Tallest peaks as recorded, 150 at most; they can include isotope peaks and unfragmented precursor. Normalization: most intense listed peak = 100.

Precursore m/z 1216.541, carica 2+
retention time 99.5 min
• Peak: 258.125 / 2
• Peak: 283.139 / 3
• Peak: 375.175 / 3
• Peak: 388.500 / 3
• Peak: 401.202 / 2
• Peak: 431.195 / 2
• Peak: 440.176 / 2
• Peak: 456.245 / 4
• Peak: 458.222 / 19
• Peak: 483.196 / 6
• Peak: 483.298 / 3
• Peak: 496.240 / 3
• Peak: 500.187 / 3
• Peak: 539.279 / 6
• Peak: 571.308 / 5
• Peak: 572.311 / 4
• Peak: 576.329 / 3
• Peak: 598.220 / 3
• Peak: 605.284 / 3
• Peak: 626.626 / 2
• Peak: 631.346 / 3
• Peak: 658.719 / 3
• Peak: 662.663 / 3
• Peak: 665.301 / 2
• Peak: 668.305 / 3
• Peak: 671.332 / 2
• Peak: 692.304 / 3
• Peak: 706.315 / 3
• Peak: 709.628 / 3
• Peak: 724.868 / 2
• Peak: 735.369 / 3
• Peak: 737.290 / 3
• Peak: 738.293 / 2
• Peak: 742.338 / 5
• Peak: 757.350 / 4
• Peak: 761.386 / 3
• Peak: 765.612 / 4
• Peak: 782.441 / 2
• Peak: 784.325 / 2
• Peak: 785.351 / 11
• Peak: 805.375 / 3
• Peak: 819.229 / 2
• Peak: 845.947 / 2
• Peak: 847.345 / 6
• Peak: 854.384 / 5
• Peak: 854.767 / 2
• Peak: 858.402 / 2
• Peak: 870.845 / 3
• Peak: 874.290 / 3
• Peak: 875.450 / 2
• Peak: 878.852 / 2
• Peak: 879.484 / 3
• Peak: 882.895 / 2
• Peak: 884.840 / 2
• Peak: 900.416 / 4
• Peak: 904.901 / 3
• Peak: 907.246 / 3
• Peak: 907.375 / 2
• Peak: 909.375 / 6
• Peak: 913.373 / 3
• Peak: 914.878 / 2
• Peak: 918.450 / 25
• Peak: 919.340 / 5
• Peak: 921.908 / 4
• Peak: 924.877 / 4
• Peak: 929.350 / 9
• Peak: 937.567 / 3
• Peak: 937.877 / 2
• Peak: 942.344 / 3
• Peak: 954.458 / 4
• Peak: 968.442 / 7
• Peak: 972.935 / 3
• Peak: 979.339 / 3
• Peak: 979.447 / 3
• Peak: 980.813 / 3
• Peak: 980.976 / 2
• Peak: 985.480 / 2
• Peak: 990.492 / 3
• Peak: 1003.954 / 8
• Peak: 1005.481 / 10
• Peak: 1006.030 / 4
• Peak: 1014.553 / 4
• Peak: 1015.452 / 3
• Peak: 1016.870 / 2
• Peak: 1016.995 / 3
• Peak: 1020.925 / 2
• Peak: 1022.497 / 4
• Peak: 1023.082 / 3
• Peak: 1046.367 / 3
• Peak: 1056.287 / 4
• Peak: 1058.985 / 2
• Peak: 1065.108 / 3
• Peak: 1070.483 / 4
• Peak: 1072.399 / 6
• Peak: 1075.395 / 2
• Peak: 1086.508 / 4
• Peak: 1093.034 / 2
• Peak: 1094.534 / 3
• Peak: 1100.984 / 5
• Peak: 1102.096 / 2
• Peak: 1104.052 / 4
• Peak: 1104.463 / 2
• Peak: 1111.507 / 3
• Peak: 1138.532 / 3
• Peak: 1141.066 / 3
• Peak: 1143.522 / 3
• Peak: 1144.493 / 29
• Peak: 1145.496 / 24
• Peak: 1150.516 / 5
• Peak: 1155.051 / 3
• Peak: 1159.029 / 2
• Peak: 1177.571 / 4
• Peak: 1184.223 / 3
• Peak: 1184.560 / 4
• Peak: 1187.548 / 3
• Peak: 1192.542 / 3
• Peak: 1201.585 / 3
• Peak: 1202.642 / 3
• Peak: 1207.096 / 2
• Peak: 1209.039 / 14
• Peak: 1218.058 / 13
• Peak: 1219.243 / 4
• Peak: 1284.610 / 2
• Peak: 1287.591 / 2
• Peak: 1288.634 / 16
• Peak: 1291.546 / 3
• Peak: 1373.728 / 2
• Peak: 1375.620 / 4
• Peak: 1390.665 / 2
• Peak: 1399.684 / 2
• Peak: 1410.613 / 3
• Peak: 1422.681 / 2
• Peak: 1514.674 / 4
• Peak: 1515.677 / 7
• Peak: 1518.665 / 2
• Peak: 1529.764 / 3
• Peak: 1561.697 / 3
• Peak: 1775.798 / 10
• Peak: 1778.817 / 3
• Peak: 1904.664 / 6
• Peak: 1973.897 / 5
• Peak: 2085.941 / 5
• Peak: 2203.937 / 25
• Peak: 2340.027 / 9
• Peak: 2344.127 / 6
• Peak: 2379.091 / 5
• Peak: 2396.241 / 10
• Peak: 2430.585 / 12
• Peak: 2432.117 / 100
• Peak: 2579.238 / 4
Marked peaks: 401.202 y4, 458.222 y5, 539.279 b6, 571.308 y6, 572.311 y6 M+1, 668.305 b7-H2O, 757.350 b8, 854.384 b9-NH3, 918.450 y9, 1005.481 y10, 1015.452 b11, 1144.493 b12, 1145.496 b12 M+1, 1288.634 y12, 1410.613 b14-NH3, 1514.674 b15, 1515.677 b15 M+1, 1561.697 y15
Best match: GAPEALM(+15.99)ANSGEPWSPSYLGPTSP (90%)
Mods: oxidation on M7
Elemental formula: C107H158N26O37S
Monoisotopic mass: 2431.1002 Da
Explained intensity: 22%
Bond coverage: 10 of 23
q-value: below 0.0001
Protein: Hydroxycarboxylic acid receptor 2 (HCAR2, Q8TDS4)
Precursor neutral mass: 2431.067 Da
Order taken from the database: G1-L6, M7-A8, S10-G11, P13-W14, P16-Y18, P21-P24

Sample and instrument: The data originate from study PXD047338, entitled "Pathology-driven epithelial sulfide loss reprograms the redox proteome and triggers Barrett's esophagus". Sample origin: Homo sapiens. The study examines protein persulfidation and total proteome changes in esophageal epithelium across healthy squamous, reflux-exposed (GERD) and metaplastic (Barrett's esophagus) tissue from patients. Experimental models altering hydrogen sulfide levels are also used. Recorded for this sample: material: esophageal biopsy. The digest was prepared with trypsin. Run on timsTOF Pro 2.